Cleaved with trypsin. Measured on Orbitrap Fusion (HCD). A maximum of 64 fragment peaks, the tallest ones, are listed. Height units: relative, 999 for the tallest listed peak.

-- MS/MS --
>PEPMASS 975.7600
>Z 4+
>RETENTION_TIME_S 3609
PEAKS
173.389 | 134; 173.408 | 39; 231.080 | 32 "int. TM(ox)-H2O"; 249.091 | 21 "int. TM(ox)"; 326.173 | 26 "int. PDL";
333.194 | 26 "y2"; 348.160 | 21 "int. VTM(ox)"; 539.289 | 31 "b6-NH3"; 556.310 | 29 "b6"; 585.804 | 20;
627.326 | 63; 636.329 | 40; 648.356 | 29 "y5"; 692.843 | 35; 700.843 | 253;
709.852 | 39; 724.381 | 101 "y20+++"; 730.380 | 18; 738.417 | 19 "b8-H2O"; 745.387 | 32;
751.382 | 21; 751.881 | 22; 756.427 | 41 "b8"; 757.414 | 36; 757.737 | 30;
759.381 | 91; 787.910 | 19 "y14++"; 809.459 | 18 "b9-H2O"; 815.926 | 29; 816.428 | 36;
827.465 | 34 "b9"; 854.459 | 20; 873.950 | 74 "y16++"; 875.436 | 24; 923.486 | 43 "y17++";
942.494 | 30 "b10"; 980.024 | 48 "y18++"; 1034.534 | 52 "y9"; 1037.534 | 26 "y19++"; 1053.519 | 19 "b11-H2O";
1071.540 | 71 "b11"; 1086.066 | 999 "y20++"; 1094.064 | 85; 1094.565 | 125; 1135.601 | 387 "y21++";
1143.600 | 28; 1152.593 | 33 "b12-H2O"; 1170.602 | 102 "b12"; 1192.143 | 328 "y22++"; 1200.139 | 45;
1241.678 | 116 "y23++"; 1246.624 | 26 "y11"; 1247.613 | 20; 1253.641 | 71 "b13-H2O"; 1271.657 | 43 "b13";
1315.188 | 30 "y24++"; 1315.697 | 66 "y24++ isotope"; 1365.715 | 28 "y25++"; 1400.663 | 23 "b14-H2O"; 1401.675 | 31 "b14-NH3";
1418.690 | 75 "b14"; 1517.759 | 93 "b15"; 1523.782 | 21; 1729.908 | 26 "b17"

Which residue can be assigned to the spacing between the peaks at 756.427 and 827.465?
It works out to 71.038, which fits alanine (A) (residue mass 71.037).

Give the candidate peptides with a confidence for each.
1. TGINGLSIADEVTM(ox)VIVPDLVTAATRPDGTIDLAMWK (confident)